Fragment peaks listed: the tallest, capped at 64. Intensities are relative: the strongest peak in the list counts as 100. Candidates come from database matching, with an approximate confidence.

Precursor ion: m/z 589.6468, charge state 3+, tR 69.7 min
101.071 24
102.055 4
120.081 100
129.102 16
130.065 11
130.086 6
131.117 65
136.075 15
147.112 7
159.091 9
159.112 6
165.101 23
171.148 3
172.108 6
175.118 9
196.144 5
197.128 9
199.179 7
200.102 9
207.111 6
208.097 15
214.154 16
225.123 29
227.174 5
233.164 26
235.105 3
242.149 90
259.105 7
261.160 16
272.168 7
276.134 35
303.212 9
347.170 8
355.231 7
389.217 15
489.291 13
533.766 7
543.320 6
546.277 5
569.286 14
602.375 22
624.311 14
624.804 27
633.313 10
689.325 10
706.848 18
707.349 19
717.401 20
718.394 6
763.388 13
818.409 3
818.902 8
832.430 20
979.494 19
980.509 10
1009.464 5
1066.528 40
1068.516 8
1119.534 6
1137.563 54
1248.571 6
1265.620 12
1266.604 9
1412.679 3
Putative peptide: LQIFQASFDDLWRK
Confidence: very strong
Molecular formula: C83H123N21O22 | Calculated monoisotopic mass: 1765.9152 Da | Mass error: +1.9 ppm | Intensity explained: 75% | Bonds covered: 12 of 13 | Precursor neutral mass: 1765.919 Da | Residues the ladder does not order: L1-Q2
What each peak is: 101.071 is Imm-Q | 120.081 is Imm-F | 129.102 is y1-H2O | 130.086 is y1-NH3 | 147.112 is y1 | 159.091 is Imm-W | 172.108 is internal-QA-CO | 200.102 is internal-QA | 207.111 is internal-SF-CO | 214.154 is a2 | 225.123 is b2-NH3 | 233.164 is internal-IF-CO | 235.105 is internal-SF | 242.149 is b2 | 261.160 is internal-IF | 276.134 is internal-FQ | 303.212 is y2 | 347.170 is internal-FQA | 355.231 is b3 | 389.217 is internal-QIF | 489.291 is y3 | 533.766 is y8²⁺ | 569.286 is y9²⁺ | 602.375 is y4 | 624.311 is y10-H2O²⁺ | 624.804 is y10-NH3²⁺ | 633.313 is y10²⁺ | 706.848 is y11²⁺ | 707.349 is y11²⁺ isotope | 717.401 is y5 | 763.388 is y12²⁺ | 818.409 is y13-H2O²⁺ | 818.902 is y13-NH3²⁺ | 832.430 is y6 | 979.494 is y7 | 1066.528 is y8 | 1137.563 is y9 | 1265.620 is y10 | 1412.679 is y11

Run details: This sample is of Homo sapiens origin. Recorded for this sample: material: ejaculated spermatozoa. Protease for the digest: trypsin. Ions fragmented via HCD.